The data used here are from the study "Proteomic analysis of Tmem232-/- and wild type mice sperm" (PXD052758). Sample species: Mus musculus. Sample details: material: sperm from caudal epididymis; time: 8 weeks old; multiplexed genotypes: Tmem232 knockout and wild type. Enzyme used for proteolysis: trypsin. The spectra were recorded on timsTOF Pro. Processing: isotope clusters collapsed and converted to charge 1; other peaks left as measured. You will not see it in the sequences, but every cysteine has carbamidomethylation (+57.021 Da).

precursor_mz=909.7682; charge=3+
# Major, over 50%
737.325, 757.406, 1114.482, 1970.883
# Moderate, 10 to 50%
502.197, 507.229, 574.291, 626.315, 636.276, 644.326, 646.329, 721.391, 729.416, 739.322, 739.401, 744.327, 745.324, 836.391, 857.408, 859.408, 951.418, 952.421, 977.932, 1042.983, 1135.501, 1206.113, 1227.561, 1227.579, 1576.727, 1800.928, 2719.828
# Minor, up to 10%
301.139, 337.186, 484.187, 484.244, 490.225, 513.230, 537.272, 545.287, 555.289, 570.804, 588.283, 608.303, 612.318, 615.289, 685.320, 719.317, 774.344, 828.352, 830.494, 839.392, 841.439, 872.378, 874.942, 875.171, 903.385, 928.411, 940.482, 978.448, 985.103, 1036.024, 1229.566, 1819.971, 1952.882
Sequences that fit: {"GAETTLALPMASDLELYDVTENSMR": 0.90}
Mods: none
Molecular formula: C115H187N29O43S2
Mass error: +1.8 ppm
Intensity explained: 57%
Backbone bonds with an ion: 9 of 24
Residues the ladder does not order: G1-A7, P9-E15, N22-R25
Fragment annotation: 502.197 = PMASD internal, 507.229 = y4, 626.315 = b7-H2O, 636.276 = y5, 644.326 = b7, 719.317 = y6-H2O, 729.416 = a8, 737.325 = y6, 739.401 = b8-H2O, 757.406 = b8, 836.391 = y7, 928.411 = y16-H2O(2+), 951.418 = y8, 1114.482 = y9, 1227.561 = y10, 1952.882 = y17-H2O, 1970.883 = y17